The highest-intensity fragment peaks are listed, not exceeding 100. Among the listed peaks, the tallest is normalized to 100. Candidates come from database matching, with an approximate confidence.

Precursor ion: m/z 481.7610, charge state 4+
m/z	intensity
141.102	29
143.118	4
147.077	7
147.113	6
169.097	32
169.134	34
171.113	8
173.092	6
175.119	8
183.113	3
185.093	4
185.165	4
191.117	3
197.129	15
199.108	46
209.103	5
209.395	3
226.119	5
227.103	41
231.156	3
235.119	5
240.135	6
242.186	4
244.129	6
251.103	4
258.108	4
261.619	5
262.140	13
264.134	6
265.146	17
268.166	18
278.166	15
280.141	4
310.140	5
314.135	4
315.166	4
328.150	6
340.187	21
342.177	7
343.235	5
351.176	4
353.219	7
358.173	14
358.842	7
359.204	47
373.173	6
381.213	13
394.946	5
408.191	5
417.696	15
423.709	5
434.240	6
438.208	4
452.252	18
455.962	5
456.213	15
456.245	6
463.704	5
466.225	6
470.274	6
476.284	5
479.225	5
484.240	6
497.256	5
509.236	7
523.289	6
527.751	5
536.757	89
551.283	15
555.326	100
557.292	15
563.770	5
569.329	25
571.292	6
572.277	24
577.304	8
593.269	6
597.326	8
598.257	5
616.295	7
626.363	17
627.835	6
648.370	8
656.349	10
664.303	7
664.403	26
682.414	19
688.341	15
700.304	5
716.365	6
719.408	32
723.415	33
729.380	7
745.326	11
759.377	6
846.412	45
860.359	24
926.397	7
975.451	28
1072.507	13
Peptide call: IKTPEIVAPESAHAAFDK - almost certain, 99%
Chemical formula: C87H138N22O27 | Precursor error: +2.4 ppm | Matched intensity: 34% | Cleavages seen: 13 of 17 | Species: Mus musculus | Observed mass: 1923.015 Da | Order taken from the database: I1-K2, P4-E5, A14-F16
Fragment matches:
y1: 147.113
b2: 242.186
y2-H2O: 244.129
y2: 262.140
int VAP: 268.166
int AHA: 280.141
int TPE-H2O: 310.140
int PES: 314.135
int TPE: 328.150
int PEI: 340.187
b3: 343.235
int AHAA: 351.176
y10³⁺: 358.173
y8²⁺: 423.709
int KTPE: 456.245
y9-H2O²⁺: 479.225
y10-H2O²⁺: 527.751
y10²⁺: 536.757
y5: 551.283
b5: 569.329
y11²⁺: 572.277
int PESAHA: 593.269
b6-H2O: 664.403
b6: 682.414
y6: 688.341
y7: 759.377
y8: 846.412
y9: 975.451
y10: 1072.507

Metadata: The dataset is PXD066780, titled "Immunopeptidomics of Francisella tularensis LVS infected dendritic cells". These are peptides measured without any protease digest. Instrument used: Q Exactive.